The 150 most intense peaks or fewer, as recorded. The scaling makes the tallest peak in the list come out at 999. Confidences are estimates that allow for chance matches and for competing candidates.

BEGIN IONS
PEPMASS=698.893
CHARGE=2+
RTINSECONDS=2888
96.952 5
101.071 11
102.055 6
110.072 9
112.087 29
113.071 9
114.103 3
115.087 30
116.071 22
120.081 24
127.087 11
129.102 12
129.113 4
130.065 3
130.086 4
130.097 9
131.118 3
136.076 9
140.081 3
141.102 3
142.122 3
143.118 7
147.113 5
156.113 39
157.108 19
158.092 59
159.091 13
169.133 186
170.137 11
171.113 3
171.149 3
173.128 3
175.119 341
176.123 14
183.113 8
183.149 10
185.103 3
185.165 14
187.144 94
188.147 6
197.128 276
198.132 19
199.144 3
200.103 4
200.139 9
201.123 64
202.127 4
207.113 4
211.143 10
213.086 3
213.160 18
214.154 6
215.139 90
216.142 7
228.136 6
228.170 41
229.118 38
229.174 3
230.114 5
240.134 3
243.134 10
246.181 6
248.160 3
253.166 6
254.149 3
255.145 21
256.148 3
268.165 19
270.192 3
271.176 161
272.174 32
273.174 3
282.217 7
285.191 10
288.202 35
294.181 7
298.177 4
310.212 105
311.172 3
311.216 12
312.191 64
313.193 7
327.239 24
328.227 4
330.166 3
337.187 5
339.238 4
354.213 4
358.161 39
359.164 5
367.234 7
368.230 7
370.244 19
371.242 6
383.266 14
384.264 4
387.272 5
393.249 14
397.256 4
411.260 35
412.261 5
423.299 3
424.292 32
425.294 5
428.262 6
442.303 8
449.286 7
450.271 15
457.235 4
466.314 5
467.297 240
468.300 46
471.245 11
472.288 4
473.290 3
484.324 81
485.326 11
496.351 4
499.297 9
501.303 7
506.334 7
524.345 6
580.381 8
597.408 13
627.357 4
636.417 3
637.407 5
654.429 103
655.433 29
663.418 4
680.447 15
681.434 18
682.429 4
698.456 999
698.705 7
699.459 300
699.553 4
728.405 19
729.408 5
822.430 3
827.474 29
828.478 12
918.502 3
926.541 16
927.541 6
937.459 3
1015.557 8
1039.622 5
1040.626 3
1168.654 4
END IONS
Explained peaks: imm Q 101.071 | imm E 102.055 | imm R-17 112.087 | imm R 129.113 | y1-18 157.108 | y1-17 158.092 | y1 175.119 | y1 isotope 176.123 | a2 201.123 | a2 isotope 202.127 | internal AGV 228.136 | b2 229.118 | internal GVP 254.149 | y2-17 255.145 | y2-17 isotope 256.148 | y2 272.174 | y2 isotope 273.174 | a3 330.166 | y3-17 354.213 | b3 358.161 | b3 isotope 359.164 | y3 371.242 | y4 428.262 | b4 471.245 | y5 499.297 | y6 627.357 | y7 728.405 | y7 isotope 729.408 | y8 827.474 | y8 isotope 828.478 | y9 926.541 | y9 isotope 927.541 | y10 1039.622 | y10 isotope 1040.626
Match: DIELVVTQAGVPR, 98%
Mods: none
Chemical formula: C61H105N17O20
Monoisotopic mass: 1395.7722 Da
Share of listed intensity explained: 18%
Observed mass: 1395.771 Da
Stretches of unproven order: D1-I2

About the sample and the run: Peptides were generated by digestion with trypsin. Method used for fragmentation: HCD.